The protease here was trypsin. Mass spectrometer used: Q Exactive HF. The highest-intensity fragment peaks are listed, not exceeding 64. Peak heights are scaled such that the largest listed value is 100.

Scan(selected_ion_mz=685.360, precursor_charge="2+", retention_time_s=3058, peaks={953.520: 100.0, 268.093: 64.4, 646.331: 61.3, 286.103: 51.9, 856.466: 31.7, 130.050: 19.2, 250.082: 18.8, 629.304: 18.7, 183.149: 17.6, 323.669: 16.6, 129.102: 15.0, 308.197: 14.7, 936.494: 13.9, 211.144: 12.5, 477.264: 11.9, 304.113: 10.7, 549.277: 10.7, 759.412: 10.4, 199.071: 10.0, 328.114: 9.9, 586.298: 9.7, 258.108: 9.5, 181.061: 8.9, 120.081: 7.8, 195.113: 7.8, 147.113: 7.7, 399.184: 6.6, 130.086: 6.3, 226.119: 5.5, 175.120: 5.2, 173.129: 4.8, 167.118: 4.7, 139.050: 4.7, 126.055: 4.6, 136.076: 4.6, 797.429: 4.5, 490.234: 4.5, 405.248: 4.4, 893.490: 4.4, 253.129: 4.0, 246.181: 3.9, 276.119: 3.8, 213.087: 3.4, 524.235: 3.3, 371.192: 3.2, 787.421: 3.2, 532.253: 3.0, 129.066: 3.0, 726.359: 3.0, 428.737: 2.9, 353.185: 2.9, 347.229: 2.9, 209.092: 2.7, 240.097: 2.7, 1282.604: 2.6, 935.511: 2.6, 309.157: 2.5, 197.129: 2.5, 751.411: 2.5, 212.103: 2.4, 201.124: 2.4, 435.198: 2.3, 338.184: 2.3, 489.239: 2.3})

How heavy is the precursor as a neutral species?
Subtract 1.00728 from the m/z and multiply the result by 2: 1368.705 Da.

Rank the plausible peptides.
[Acetyl]-SSSIPPLPPNYR [99%]

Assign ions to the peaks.
y1 175.120, y2 338.184, y4 549.277, y5 646.331, y6 759.412, y7 856.466, y7²⁺ 428.737, y8 953.520, y8²⁺ 477.264, b1 130.050, b3 304.113, y3-NH3 435.198, y4-NH3 532.253, y5-NH3 629.304, y8-NH3 936.494, b2-H2O 199.071, b3-H2O 286.103, b4-H2O 399.184, a3 276.119, int(PP-CO) 167.118, int(SI-CO) 173.129, int(IP-CO) 183.149, int(PP) 195.113, int(SI) 201.124, int(IP) 211.144, int(PN) 212.103, int(IPP) 308.197, int(PPN) 309.157, int(PPLP) 405.248, imm Y 136.076

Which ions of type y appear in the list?
y1, y2, y4, y5, y6, y7 and y8.

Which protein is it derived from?
N-acetyltransferase domain-containing protein (IFM53868_03862, A0ABQ1AKI2, Aspergillus udagawae), residues 2 to 13 (other genes whose proteins hold it: 1).

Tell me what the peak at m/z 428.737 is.
The ion at m/z 428.737 is y7²⁺, corresponding to the last 7 residues (PLPPNYR), charge 2+.

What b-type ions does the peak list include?
b1 and b3.